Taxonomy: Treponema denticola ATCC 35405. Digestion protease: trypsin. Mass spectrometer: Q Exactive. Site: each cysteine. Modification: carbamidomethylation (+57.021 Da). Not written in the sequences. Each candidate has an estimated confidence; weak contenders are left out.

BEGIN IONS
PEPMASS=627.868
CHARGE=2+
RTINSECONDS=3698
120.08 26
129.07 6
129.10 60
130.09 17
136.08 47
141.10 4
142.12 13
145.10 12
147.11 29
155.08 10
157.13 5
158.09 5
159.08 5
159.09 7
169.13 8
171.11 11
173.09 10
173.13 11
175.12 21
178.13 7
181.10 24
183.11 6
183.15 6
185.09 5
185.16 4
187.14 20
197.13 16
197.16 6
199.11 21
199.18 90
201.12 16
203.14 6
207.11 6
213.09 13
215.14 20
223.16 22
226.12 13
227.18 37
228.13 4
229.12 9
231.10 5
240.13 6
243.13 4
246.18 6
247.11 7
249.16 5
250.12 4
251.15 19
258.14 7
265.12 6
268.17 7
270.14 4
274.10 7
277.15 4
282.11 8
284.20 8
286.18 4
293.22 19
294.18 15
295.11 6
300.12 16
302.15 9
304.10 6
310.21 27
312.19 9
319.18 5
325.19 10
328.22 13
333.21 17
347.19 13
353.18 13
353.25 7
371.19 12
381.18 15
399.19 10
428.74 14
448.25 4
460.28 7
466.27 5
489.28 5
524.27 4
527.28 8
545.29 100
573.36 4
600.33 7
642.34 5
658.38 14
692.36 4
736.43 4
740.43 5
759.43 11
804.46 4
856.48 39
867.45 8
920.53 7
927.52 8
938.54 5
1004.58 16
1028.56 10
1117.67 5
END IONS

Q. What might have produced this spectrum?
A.
  LITAPTIPDSVK (99%)

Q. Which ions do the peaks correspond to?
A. 147.11 [y1], 246.18 [y2], 333.21 [y3], 545.29 [y5], 658.38 [y6], 759.43 [y7], 856.48 [y8], 428.74 [y8++], 927.52 [y9], 1028.56 [y10], 227.18 [b2], 328.22 [b3], 129.10 [y1-H2O], 130.09 [y1-NH3], 527.28 [y5-H2O], 310.21 [b3-H2O], 199.18 [a2], 268.17 [internal ITA-H2O], 270.14 [internal TAP], 282.11 [internal PDS-H2O], 286.18 [internal ITA], 294.18 [internal PTI-H2O], 300.12 [internal PDS], 312.19 [internal PTI], 371.19 [internal TAPT], 399.19 [internal PDSV], 524.27 [internal PTIPD]

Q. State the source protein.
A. Lipoprotein (TDE_1983, Q73L82), residues 860 to 871.